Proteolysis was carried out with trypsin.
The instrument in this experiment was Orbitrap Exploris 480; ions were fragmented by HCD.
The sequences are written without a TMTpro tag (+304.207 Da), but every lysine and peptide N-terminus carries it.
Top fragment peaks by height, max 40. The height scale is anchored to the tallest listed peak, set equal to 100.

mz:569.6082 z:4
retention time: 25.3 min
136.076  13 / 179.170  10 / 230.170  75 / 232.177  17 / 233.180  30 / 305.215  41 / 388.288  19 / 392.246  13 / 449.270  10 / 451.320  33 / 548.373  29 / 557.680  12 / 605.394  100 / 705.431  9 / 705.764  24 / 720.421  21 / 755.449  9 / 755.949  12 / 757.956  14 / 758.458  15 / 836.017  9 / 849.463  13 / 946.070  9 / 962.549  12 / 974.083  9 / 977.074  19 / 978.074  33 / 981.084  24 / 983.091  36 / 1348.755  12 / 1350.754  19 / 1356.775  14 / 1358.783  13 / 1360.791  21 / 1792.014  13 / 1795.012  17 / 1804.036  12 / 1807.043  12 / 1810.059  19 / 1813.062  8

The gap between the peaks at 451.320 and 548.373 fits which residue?
The spacing comes out at 97.053. That corresponds to proline (P), residue mass 97.053.

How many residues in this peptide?
The peptide is 10 residues long.

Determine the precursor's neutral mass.
First m/z − 1.00728, then × 4: 2274.404 Da.

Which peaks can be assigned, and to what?
451.320,y1 +K
548.373,y2 +P
605.394,y3 +G
720.421,y4 +D
849.463,y5 +E
962.549,y6 +L
392.246,b1 +S
449.270,b2 +G
836.017,b7++
557.680,b7+++
305.215,cleaved tag

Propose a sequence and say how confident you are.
{"SGKKLEDGPK": "99%"}

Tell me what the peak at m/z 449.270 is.
Ion: b2. m/z: 449.270. Corresponds to the first 2 residues (SG), charge 1+.

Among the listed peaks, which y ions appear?
y1, y2, y3, y4, y5 and y6.